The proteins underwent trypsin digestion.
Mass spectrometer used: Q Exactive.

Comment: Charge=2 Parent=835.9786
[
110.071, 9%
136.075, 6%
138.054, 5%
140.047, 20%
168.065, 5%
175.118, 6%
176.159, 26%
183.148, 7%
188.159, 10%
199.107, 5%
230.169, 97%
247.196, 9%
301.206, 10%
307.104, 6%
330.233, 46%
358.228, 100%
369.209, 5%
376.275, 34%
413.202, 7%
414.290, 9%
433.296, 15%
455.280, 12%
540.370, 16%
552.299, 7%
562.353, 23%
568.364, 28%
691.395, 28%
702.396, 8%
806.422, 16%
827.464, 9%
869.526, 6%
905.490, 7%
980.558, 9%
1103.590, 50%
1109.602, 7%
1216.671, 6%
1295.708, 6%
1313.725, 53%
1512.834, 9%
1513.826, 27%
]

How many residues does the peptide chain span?
10 amino acid residues.

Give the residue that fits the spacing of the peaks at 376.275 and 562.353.
The difference is 186.078, which corresponds to tryptophan (W), residue mass 186.079.

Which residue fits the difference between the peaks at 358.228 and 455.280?
The step is 97.052; proline (P) has residue mass 97.053 and matches it.

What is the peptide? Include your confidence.
* [TMT6plex]-QPLPTVDEWK[TMT6plex], probability 99%

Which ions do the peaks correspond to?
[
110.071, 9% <?>
136.075, 6% <?>
138.054, 5% <?>
140.047, 20% <?>
168.065, 5% <?>
175.118, 6% <?>
176.159, 26% <?>
183.148, 7% <?>
188.159, 10% <?>
199.107, 5% <int(PT)>
230.169, 97% <tag ion>
247.196, 9% <?>
301.206, 10% <?>
307.104, 6% <?>
330.233, 46% <a1>
358.228, 100% <b1>
369.209, 5% <?>
376.275, 34% <y1>
413.202, 7% <int(PTVD)>
414.290, 9% <?>
433.296, 15% <?>
455.280, 12% <b2>
540.370, 16% <a3>
552.299, 7% <y7^2>
562.353, 23% <y2>
568.364, 28% <b3>
691.395, 28% <y3>
702.396, 8% <?>
806.422, 16% <y4>
827.464, 9% <p-17^2>
869.526, 6% <?>
905.490, 7% <y5>
980.558, 9% <b7>
1103.590, 50% <y7>
1109.602, 7% <b8>
1216.671, 6% <y8>
1295.708, 6% <?>
1313.725, 53% <y9>
1512.834, 9% <?>
1513.826, 27% <?>
]

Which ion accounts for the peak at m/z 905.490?
The peak at m/z 905.490 is y5: the last 5 residues (VDEWK), charge 1+.

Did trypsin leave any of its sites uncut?
There are none.